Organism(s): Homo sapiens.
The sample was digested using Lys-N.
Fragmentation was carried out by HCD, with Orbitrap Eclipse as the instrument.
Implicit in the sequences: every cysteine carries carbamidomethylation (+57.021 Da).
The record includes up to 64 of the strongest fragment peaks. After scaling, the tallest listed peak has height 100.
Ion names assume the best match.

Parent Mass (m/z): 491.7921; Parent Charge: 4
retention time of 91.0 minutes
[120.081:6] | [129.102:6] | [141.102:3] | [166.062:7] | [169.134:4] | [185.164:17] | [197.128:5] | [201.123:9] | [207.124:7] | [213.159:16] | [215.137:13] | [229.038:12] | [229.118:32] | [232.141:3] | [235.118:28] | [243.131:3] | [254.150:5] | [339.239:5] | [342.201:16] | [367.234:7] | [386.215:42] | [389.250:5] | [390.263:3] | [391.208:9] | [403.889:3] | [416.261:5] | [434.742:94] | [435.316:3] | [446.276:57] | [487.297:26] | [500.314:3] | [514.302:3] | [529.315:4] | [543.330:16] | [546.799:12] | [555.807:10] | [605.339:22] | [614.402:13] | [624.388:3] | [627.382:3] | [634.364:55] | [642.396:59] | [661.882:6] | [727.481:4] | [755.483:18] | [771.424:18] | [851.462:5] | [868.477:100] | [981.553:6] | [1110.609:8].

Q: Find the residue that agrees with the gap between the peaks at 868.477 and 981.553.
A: That is a gap of 113.076, so it matches leucine or isoleucine (L/I) (residue mass 113.084).

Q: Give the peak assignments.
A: 232.14: y(2) +RG | 416.26: y(4) +AL | 487.30: y(5) +A | 634.36: y(6) +F | 771.42: y(7) +H | 386.22: y(7)^2 | 868.48: y(8) +P | 434.74: y(8)^2 | 981.55: y(9) +I | 1110.61: y(10) +E | 555.81: y(10)^2 | 605.34: y(11)^2 +V | 661.88: y(12)^2 +I | 389.25: b(3) +KFL | 446.28: b(4) +G | 543.33: b(5) +P | 642.40: b(6) +V | 755.48: b(7) +I | 546.80: y(10)-H2O^2 | 624.39: b(6)-H2O | 614.40: a(6) | 727.48: a(7) | 169.13: internal PV-CO | 185.16: internal VI-CO | 197.13: internal PV | 201.12: internal VE-CO | 207.12: internal PH-CO | 213.16: internal VI | 229.12: internal VE | 235.12: internal PH | 254.15: internal GPV | 342.20: internal IVE | 367.23: internal LGPV | 120.08: imm. F

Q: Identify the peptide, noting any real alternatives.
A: KFLGPVIVEIPHFAALRG (0.99)

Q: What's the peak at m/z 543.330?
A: m/z 543.330: b(5), the first 5 residues (KFLGP), charge 1+.

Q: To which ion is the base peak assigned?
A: For m/z 868.477, the assignment is y(8): the last 8 residues (PHFAALRG), charge 1+.